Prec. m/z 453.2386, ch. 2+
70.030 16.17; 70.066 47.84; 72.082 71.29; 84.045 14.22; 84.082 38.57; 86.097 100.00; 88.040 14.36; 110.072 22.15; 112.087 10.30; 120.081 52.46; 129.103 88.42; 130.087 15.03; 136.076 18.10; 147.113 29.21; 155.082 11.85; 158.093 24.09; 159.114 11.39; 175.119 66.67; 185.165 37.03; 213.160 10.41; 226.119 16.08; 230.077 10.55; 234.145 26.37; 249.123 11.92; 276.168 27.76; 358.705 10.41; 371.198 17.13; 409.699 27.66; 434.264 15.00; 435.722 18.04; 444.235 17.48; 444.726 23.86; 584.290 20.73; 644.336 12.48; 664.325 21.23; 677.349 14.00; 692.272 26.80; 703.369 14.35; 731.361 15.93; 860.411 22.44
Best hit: VDSVQTTR (0.40)
Measured neutral mass: 904.463 Da
Labelled peaks:
V immonium	72.082
Q-NH3 immonium	84.045
D immonium	88.040
R-NH3 immonium	112.087
y1-NH3	158.093
y1	175.119
y2	276.168
precursor-H2O^2+	444.235
precursor-NH3^2+	444.726
b7	731.361

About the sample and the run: The sample comes from Saccharomyces cerevisiae. The digestion used trypsin. How were the spectra acquired? On Q Exactive, using HCD.